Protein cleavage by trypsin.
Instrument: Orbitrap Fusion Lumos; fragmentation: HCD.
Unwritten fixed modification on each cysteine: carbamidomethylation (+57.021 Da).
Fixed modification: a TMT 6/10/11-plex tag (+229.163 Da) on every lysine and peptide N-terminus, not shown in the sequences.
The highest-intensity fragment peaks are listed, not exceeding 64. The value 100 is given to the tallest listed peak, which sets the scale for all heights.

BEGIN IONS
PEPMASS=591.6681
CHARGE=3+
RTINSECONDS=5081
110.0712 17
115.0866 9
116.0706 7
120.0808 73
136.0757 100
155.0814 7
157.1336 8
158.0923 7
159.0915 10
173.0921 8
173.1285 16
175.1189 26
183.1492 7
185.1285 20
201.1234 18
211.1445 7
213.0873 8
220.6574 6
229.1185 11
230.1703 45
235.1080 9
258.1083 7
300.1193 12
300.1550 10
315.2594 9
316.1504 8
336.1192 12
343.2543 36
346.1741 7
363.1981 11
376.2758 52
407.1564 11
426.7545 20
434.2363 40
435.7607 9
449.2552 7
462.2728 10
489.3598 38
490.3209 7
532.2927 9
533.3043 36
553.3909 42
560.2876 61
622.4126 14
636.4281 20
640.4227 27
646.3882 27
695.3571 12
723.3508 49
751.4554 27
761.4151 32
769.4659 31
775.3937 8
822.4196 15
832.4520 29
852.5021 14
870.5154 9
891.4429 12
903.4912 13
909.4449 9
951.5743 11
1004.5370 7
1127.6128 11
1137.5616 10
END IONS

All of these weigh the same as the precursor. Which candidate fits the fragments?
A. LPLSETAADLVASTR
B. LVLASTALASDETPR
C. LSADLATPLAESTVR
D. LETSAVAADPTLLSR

Answer A: LPLSETAADLVASTR. Number of matched b and y ions: 15 for A, 2 for B, 3 for C and 2 for D.

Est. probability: 99%
Peaks accounted for: 158.0923 is y1-NH3; 175.1189 is y1; 230.1703 is cleaved tag; 258.1083 is internal AAD; 300.1550 is internal ADL; 315.2594 is a1; 343.2543 is b1; 346.1741 is y3-NH3; 363.1981 is y3; 434.2363 is y4; 533.3043 is y5; 553.3909 is b3; 622.4126 is b4-H2O; 640.4227 is b4; 646.3882 is y6; 751.4554 is b5-H2O; 761.4151 is y7; 769.4659 is b5; 832.4520 is y8; 852.5021 is b6-H2O; 870.5154 is b6; 903.4912 is y9; 1004.5370 is y10; 1127.6128 is b9